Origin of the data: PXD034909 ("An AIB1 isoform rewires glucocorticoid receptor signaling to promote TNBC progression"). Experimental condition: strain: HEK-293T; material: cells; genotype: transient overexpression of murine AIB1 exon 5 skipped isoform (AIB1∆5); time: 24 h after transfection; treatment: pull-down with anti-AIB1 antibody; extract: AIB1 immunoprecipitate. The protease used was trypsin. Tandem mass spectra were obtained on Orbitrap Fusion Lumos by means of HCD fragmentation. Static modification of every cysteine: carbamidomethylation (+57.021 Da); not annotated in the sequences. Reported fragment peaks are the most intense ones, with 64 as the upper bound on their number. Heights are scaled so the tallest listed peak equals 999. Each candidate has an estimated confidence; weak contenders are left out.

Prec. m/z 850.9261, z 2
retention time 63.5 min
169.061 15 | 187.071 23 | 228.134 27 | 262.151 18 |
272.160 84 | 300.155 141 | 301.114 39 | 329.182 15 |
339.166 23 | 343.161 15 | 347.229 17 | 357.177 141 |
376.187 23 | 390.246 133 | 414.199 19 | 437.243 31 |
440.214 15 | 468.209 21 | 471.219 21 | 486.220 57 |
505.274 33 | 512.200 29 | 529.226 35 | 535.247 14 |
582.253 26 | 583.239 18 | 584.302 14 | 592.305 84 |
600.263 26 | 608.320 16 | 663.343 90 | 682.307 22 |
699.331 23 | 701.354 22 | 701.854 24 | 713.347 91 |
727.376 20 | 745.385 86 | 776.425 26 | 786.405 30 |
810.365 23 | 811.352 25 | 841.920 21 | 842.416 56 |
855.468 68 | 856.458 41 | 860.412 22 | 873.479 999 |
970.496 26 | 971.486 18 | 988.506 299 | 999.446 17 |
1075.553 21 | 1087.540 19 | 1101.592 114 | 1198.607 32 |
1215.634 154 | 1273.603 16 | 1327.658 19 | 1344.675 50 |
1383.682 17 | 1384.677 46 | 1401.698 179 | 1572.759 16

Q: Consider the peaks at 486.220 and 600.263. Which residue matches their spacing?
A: The peaks are 114.043 apart, matching asparagine (N) with residue mass 114.043.

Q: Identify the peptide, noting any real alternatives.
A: [Acetyl]-SGLGENLDPLASDSRK (0.99)

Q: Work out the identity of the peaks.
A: 169.061 = b2-H2O, 187.071 = b2, 228.134 = NL internal, 272.160 = a3, 300.155 = b3, 301.114 = GEN internal, 329.182 = a4, 339.166 = b4-H2O, 343.161 = NLD internal, 357.177 = b4, 390.246 = y3, 414.199 = LGEN internal, 437.243 = y8^2, 440.214 = NLDP internal, 468.209 = b5-H2O, 486.220 = b5, 505.274 = y4, 582.253 = b6-H2O, 583.239 = b6-NH3, 592.305 = y5, 600.263 = b6, 608.320 = y11^2, 663.343 = y6, 701.354 = y13^2, 701.854 = y13^2 isotope, 713.347 = b7, 776.425 = y7, 786.405 = y15^2, 810.365 = b8-H2O, 811.352 = b8-NH3, 841.920 = precursor-H2O^2, 842.416 = precursor-NH3^2, 855.468 = y8-H2O, 856.458 = y8-NH3, 873.479 = y8, 970.496 = y9-H2O, 971.486 = y9-NH3, 988.506 = y9, 1101.592 = y10, 1198.607 = y11-NH3, 1215.634 = y11, 1327.658 = y12-NH3, 1344.675 = y12, 1383.682 = y13-H2O, 1384.677 = y13-NH3, 1401.698 = y13